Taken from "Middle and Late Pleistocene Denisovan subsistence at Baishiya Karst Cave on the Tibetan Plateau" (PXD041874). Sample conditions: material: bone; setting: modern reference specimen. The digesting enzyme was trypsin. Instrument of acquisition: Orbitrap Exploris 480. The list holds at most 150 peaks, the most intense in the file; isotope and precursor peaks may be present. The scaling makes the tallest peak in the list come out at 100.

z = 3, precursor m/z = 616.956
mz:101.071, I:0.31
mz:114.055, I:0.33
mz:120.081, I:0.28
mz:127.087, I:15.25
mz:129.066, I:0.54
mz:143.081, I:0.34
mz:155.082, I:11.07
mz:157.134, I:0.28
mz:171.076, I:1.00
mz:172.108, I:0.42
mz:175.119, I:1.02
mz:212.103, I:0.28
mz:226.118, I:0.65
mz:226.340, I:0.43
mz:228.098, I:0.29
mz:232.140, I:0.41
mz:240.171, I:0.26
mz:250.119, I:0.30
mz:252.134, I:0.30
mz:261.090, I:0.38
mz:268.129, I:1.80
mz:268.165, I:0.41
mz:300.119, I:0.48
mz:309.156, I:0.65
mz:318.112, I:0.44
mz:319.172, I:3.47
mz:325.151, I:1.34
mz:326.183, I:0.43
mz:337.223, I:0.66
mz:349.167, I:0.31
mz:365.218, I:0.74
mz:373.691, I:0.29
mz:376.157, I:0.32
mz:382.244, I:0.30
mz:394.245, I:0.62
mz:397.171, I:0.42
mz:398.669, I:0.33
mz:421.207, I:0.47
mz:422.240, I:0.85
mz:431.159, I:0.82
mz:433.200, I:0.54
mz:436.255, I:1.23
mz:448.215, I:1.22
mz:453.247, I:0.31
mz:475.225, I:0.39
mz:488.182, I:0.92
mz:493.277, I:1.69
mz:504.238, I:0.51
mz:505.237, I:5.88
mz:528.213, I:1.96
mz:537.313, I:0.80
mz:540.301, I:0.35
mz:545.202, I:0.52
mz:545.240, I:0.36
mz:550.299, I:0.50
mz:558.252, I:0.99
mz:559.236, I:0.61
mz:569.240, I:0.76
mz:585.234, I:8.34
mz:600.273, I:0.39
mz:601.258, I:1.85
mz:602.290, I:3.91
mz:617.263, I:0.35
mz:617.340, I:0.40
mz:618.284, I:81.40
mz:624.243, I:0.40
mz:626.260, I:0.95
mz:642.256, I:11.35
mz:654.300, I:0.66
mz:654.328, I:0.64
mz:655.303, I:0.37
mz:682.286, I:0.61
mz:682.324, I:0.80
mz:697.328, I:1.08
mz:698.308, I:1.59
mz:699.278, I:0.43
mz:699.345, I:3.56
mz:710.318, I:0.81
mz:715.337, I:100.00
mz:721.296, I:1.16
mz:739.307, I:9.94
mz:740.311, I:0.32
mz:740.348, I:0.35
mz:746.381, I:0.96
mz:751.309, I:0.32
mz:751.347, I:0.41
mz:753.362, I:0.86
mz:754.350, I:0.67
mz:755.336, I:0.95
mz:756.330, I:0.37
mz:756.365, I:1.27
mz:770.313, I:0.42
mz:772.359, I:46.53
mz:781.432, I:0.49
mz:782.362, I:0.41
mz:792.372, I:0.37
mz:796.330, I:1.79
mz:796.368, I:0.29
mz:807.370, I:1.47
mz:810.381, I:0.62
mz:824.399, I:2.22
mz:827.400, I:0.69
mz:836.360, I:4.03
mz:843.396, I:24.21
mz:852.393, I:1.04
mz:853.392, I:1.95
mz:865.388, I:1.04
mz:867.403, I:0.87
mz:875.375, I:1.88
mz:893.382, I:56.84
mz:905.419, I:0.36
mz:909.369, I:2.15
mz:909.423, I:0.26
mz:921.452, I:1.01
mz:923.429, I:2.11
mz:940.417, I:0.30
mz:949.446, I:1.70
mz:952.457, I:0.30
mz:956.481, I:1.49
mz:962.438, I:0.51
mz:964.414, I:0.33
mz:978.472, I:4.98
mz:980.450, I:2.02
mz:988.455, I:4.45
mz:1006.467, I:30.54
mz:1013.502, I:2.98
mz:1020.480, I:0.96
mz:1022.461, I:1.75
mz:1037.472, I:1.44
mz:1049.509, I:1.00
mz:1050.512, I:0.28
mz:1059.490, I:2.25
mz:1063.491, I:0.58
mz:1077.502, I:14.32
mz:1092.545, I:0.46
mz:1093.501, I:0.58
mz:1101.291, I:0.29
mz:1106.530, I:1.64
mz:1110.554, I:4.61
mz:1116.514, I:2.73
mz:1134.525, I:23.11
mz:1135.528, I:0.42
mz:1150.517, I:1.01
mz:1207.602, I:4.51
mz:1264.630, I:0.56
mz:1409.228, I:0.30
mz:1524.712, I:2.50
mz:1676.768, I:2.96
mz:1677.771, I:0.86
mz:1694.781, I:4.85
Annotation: 175.119 [y1 +R]; 232.140 [y2 +G]; 319.172 [y3 +S]; 448.215 [y4 +E]; 505.237 [y5 +G]; 715.337 [y7 +PP(+15.99)]; 772.359 [y8 +G]; 843.396 [y9 +A]; 956.481 [y10 +L]; 1013.502 [y11 +G]; 1110.554 [y12 +P]; 1207.602 [y13 +P]; 1264.630 [y14 +G]; 1524.712 [y16 +P(+15.99)M(+15.99)]; 1694.781 [y18 +P(+15.99)G]; 155.082 [b2 +GP]; 268.129 [b3 +P(+15.99)]; 325.151 [b4 +G]; 585.234 [b6 +P(+15.99)M(+15.99)]; 642.256 [b7 +G]; 739.307 [b8 +P]; 836.360 [b9 +P]; 893.382 [b10 +G]; 1006.467 [b11 +L]; 1077.502 [b12 +A]; 1134.525 [b13 +G]; 600.273 [y6-H2O]; 601.258 [y6-NH3]; 697.328 [y7-H2O]; 698.308 [y7-NH3]; 349.167 [y7-H2O^2]; 754.350 [y8-H2O]; 755.336 [y8-NH3]; 1092.545 [y12-H2O]; 782.362 [y17-H2O^2]; 1676.768 [y18-H2O]; 250.119 [b3-H2O]; 624.243 [b7-H2O]; 721.296 [b8-H2O]; 875.375 [b10-H2O]; 988.455 [b11-H2O]; 1059.490 [b12-H2O]; 1116.514 [b13-H2O]; 127.087 [a2]; 865.388 [a10]; 978.472 [a11]; 1049.509 [a12]; 1106.530 [a13]; 101.071 [AG-CO internal]; 129.066 [AG internal]; 143.081 [P(+15.99)G-CO internal]; 171.076 [P(+15.99)G internal]; 226.118 [AGP internal]; 252.134 [GPP internal]; 261.090 [P(+15.99)M(+15.99) internal]; 268.165 [PGL internal]; 300.119 [P(+15.99)GE internal]; 309.156 [GPPG internal]; 318.112 [GP(+15.99)M(+15.99) internal]; 365.218 [PPGL internal]; 397.171 [PP(+15.99)GE internal]; 431.159 [P(+15.99)GP(+15.99)M(+15.99) internal]; 436.255 [PPGLA internal]; 488.182 [P(+15.99)GP(+15.99)M(+15.99)G internal]; 493.277 [PPGLAG internal]; 528.213 [PP(+15.99)GP(+15.99)M(+15.99) internal]; 569.240 [P(+15.99)M(+15.99)GPPG internal]; 740.311 [b8 13C]; 1050.512 [a12 13C]; 1135.528 [b13 13C]; 1677.771 [y18-H2O 13C]
Candidates:
* GPP(+15.99)GP(+15.99)M(+15.99)GPPGLAGPP(+15.99)GESGR (confidence 0.60)
* GPP(+15.99)GP(+15.99)M(+15.99)GPPGLAGP(+15.99)PGESGR (confidence 0.15)
Too few site-determining ions to place the modification firmly.
Neutral mass: 1847.846 Da